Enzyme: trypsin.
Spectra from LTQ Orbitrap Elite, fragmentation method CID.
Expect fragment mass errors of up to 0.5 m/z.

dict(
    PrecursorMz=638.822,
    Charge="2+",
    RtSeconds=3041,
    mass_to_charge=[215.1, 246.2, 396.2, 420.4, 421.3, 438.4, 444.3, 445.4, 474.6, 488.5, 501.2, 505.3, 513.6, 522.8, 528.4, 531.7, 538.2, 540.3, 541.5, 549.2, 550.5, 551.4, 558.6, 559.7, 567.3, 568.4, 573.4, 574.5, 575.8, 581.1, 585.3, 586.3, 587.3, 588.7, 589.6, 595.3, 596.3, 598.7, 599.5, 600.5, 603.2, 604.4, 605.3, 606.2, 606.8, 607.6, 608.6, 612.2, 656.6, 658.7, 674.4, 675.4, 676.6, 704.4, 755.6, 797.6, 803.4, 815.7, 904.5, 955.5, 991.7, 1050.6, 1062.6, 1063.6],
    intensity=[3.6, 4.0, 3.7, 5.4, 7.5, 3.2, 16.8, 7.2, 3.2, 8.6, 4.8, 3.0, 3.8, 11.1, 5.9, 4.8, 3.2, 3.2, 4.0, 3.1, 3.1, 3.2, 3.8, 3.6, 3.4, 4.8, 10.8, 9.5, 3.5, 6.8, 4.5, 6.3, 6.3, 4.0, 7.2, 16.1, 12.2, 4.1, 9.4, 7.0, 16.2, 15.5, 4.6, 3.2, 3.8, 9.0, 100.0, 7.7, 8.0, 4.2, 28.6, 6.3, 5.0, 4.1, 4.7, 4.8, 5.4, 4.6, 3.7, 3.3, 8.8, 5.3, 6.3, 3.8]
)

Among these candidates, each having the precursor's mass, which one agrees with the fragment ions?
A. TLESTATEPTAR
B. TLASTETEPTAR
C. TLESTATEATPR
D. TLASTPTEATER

B

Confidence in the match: high
Peak identities:
mz,ion
215.1,b2
246.2,y2
444.3,y4
522.8,y10-H2O++
573.4,y5
585.3,b6-H2O
603.2,b6
674.4,y6
675.4,y6 isotope
704.4,b7
803.4,y7
904.5,y8
991.7,y9
1062.6,y10
1063.6,y10 isotope